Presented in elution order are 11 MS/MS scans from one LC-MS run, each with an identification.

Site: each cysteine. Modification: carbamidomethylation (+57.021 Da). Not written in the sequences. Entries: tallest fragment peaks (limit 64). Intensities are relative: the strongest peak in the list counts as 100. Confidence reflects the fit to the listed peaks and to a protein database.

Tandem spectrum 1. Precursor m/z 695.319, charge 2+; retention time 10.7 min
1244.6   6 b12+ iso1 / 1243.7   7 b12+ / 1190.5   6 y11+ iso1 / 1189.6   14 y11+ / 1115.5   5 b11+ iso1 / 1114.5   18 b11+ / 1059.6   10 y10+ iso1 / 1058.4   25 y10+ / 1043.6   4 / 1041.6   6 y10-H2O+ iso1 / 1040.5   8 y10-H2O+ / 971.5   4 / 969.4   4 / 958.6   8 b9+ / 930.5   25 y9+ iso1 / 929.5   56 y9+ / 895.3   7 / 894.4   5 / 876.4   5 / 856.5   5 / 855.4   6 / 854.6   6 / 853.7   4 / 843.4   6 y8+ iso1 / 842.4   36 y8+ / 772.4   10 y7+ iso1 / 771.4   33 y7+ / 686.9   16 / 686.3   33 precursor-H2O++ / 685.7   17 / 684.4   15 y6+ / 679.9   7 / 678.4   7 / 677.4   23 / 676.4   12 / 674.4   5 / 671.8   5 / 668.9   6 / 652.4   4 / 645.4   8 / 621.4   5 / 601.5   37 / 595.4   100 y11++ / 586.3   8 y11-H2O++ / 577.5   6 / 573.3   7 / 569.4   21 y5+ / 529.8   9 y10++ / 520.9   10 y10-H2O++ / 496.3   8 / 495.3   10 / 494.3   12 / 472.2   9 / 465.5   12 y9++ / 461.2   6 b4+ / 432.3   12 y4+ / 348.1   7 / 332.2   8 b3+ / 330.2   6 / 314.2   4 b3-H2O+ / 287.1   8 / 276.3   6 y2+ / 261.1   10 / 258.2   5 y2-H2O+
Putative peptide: SLMESASDHGVEK
Confidence: 0.99
Calculated mass: 1388.6242 Da
Intensity explained: 65%
Taxon: Trypanosoma brucei
Neutral mass: 1388.623 Da
Order not shown by the fragments: S1-L2, G10-V11

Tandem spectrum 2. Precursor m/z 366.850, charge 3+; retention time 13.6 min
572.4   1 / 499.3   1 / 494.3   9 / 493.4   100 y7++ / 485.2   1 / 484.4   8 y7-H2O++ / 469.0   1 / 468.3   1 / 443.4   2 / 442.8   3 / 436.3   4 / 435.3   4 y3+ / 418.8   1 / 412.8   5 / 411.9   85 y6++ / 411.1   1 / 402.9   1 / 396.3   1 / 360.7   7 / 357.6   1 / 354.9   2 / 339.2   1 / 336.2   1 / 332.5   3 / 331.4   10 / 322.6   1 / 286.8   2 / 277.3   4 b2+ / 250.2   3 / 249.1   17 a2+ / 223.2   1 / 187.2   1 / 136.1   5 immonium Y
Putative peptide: LYSYHRPY
Confidence: 0.99
Calculated mass: 1097.5294 Da
Intensity explained: 77%
Taxon: Trypanosoma brucei
Neutral mass: 1097.528 Da
Order not shown by the fragments: S3-H5, R6-Y8

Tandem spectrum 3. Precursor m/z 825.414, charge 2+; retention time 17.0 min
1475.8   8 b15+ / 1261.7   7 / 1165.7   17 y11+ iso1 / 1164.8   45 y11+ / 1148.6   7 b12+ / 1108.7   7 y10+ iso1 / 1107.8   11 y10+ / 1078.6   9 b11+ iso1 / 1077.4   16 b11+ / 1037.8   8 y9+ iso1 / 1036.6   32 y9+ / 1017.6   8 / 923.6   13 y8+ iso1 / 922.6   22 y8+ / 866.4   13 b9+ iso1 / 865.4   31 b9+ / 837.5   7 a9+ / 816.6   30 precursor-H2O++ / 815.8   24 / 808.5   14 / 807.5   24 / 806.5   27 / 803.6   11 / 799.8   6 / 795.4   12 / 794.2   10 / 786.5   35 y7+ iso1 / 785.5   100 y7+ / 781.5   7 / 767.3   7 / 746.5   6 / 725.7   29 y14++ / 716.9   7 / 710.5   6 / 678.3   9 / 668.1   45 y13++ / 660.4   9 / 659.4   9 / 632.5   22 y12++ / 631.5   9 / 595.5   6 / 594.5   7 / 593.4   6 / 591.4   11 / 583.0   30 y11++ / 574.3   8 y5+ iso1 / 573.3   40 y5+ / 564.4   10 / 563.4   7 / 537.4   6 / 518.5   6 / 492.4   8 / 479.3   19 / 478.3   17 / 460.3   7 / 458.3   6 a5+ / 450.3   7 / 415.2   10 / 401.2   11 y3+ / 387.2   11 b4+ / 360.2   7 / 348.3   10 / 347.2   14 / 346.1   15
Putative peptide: AEDAVGANHPDATIIR
Confidence: 0.99
Calculated mass: 1648.8169 Da
Intensity explained: 62%
Taxon: Trypanosoma brucei
Neutral mass: 1648.813 Da
Order not shown by the fragments: A1-E2, P10-D11

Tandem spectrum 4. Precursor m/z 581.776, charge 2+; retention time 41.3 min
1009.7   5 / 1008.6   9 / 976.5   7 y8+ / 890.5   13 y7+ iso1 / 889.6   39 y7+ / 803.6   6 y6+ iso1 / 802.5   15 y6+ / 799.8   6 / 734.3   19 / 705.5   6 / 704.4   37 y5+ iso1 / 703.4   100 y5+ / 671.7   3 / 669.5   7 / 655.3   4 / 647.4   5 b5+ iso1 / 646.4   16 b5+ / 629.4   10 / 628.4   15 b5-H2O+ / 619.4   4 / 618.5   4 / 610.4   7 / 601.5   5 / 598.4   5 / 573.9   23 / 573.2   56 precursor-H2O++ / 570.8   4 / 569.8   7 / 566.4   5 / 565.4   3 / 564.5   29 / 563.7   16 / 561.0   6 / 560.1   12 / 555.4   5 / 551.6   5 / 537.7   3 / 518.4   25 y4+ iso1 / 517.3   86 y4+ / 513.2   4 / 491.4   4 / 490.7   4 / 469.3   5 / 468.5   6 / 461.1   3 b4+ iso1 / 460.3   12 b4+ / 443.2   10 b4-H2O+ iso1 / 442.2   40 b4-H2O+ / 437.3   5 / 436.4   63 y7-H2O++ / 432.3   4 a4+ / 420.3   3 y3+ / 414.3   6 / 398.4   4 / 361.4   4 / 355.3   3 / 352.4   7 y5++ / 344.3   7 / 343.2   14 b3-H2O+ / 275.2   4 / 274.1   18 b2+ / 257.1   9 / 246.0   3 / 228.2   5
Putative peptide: WSSVWPNMR
Confidence: 0.99
Calculated mass: 1161.5389 Da
Intensity explained: 68%
Taxon: Trypanosoma brucei
Neutral mass: 1161.537 Da
Order not shown by the fragments: N7-R9

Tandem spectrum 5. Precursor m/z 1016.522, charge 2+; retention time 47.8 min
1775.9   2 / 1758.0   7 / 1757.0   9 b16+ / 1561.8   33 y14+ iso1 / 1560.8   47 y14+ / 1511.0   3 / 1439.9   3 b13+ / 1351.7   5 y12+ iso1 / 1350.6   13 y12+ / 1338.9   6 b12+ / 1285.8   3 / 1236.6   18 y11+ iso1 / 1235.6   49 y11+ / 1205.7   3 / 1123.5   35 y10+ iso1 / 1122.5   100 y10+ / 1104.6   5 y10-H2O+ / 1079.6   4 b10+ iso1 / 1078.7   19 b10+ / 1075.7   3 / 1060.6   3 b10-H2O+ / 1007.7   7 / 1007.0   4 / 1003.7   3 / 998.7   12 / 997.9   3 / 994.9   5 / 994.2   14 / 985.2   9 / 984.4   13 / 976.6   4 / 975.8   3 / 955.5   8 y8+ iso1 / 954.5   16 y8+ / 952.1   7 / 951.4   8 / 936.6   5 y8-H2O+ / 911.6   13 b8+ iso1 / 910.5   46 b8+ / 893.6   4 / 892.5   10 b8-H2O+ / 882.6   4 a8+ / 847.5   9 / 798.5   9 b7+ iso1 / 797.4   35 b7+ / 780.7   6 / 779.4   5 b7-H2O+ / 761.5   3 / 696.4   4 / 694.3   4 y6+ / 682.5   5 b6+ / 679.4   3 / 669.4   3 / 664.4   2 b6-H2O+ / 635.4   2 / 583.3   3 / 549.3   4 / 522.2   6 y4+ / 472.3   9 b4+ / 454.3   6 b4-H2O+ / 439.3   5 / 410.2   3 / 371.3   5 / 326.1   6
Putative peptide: KETLPLDIPAPYTAMDEK
Confidence: 0.99
Calculated mass: 2031.0234 Da
Intensity explained: 76%
Taxon: Trypanosoma brucei
Neutral mass: 2031.029 Da
Order not shown by the fragments: K1-L4, P5-L6, P9-A10, P11-Y12, M15-D16, E17-K18

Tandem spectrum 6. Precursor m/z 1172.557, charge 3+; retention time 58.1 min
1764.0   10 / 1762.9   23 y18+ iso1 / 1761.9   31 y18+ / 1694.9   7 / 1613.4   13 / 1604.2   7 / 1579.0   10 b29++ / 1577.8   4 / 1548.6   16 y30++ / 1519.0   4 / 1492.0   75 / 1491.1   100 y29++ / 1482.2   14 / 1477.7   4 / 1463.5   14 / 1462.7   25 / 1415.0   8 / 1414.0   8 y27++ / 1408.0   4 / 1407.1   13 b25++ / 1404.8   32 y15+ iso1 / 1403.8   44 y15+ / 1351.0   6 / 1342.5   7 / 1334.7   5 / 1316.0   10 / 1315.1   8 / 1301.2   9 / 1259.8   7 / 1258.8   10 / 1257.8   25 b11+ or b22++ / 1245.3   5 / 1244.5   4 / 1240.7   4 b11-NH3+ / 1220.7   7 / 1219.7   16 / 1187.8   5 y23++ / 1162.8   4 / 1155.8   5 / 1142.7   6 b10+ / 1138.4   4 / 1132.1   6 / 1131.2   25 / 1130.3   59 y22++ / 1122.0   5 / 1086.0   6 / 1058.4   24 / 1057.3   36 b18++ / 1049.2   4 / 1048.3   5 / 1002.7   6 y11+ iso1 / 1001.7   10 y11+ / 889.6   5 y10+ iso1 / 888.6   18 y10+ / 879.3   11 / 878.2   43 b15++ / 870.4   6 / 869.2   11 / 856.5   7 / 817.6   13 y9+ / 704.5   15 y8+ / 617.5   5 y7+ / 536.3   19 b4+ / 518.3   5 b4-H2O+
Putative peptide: KYEDGPPELLDRPEDGWDGSEEIALSSVAGAGR
Confidence: 0.99
Calculated mass: 3514.6488 Da
Intensity explained: 58%
Taxon: Trypanosoma brucei
Neutral mass: 3514.649 Da
Order not shown by the fragments: K1-E3, G5-P6, P7-L10, R12-D15, G16-D18, G19-E22, S27-A29, G30-R33

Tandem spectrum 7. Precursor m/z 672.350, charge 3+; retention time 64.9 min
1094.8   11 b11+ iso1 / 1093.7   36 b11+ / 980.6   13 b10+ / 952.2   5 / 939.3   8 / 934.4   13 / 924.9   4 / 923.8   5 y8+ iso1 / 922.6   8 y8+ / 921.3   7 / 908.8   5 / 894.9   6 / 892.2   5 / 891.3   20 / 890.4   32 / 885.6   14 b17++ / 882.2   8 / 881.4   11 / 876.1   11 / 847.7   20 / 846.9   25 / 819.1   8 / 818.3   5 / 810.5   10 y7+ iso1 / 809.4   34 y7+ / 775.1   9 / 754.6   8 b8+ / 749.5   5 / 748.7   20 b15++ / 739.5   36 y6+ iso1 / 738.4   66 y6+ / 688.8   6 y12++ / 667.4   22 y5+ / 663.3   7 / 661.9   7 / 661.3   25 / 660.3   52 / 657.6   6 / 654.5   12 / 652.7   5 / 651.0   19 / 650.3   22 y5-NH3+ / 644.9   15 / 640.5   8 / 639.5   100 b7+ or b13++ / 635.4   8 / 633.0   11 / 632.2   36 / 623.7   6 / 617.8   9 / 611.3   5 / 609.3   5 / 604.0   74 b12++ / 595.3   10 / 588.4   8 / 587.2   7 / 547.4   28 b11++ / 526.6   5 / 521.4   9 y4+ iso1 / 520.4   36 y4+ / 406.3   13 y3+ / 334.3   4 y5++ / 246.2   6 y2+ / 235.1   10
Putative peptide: LLQGGAVDPELLAAFNCAR
Confidence: 0.99
Calculated mass: 2014.0306 Da
Intensity explained: 55%
Taxon: Trypanosoma brucei
Neutral mass: 2014.028 Da
Order not shown by the fragments: L1-V7, P9-E10, A18-R19

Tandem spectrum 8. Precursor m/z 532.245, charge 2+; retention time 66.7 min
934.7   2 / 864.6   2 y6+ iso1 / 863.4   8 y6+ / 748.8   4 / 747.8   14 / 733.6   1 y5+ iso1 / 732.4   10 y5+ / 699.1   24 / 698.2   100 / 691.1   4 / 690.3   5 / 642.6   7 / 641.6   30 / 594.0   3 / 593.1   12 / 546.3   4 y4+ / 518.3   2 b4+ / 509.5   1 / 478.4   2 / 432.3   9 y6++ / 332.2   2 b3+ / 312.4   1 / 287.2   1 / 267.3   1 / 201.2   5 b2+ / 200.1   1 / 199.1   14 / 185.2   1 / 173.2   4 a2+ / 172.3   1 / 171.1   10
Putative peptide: SLMWGHWF
Confidence: 0.90
Calculated mass: 1062.4746 Da
Intensity explained: 17%
Taxon: Trypanosoma brucei
Neutral mass: 1062.475 Da
Order not shown by the fragments: S1-L2, G5-F8

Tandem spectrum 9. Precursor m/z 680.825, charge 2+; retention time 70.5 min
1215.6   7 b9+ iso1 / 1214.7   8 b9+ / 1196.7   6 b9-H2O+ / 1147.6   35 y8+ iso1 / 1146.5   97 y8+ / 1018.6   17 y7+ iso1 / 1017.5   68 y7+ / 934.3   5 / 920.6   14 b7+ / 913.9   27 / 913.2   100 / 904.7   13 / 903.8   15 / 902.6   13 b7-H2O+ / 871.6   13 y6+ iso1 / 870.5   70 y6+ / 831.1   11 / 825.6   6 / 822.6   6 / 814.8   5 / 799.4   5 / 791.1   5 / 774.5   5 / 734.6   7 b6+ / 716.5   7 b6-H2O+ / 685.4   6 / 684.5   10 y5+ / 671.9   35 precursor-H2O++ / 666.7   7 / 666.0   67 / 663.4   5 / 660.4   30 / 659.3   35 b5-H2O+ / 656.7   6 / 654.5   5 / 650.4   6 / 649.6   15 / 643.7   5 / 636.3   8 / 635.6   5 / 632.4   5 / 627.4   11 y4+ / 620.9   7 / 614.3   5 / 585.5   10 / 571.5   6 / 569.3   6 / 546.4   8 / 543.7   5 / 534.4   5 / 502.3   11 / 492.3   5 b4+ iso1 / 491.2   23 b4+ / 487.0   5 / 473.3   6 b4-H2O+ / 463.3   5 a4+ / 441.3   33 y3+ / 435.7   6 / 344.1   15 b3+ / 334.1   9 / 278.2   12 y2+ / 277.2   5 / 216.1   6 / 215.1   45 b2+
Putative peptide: TLEFWGWYMK
Confidence: 0.99
Calculated mass: 1359.6322 Da
Intensity explained: 56%
Taxon: Trypanosoma brucei
Neutral mass: 1359.635 Da
Order not shown by the fragments: T1-L2

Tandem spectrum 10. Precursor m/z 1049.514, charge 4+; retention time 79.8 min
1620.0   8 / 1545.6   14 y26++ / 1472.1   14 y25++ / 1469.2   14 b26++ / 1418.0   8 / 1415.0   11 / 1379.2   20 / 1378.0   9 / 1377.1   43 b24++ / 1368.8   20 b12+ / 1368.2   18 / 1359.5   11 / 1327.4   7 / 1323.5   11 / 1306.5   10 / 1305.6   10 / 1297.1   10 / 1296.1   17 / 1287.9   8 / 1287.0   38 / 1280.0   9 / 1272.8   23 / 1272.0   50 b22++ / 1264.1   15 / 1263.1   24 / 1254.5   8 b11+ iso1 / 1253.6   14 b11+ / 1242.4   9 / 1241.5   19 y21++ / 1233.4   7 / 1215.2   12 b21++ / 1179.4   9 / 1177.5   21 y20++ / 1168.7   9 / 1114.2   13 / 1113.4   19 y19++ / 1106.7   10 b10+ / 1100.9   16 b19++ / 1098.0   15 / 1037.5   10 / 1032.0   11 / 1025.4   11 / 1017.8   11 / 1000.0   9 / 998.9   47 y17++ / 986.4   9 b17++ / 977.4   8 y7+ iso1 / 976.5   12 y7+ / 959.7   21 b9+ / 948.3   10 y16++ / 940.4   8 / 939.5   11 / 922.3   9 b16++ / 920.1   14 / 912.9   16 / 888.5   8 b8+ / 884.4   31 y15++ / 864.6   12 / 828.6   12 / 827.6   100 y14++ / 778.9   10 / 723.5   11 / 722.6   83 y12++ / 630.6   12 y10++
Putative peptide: RASPEAYLAFFDAFQQQTQTQIPLPSPSVWHYEGER
Confidence: 0.90
Calculated mass: 4194.0235 Da
Intensity explained: 57%
Taxon: Trypanosoma brucei
Neutral mass: 4194.027 Da
Order not shown by the fragments: R1-L8, A13-Q15, T18-Q19, P23-L24, P25-S26, P27-V29, W30-R36

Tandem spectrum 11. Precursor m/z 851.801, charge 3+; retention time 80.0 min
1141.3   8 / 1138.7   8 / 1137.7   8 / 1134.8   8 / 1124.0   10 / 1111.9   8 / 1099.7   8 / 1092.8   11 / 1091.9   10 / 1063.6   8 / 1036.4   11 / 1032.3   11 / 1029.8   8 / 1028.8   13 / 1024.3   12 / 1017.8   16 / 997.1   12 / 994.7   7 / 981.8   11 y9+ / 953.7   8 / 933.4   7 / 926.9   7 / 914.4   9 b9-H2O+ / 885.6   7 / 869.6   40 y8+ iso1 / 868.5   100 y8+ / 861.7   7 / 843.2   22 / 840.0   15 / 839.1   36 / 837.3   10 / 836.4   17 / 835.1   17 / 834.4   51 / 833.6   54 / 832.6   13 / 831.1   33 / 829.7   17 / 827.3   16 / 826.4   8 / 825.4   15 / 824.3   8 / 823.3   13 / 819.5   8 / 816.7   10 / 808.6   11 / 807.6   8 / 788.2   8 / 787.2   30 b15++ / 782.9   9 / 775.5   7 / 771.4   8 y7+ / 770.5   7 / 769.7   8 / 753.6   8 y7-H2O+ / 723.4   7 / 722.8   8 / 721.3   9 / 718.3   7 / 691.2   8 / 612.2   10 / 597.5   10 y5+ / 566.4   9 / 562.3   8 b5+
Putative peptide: AELTFSPDANIATQLLPSSPLLVR
Confidence: 0.90
Calculated mass: 2552.3850 Da
Intensity explained: 24%
Taxon: Trypanosoma brucei
Neutral mass: 2552.381 Da
Order not shown by the fragments: A1-F5, S6-L15, P20-R24

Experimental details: The sample derives from Trypanosoma brucei brucei TREU927. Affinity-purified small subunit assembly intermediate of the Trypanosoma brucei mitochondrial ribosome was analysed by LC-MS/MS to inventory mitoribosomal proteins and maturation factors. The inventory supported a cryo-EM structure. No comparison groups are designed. Conditions of this sample: strain: TREU927; material: affinity-purified mitoribosomal small subunit assembly intermediate. The digesting enzyme was trypsin. The experiment used LTQ Orbitrap Elite as its mass spectrometer. Fragment masses are of low resolution, good to about 0.5 m/z.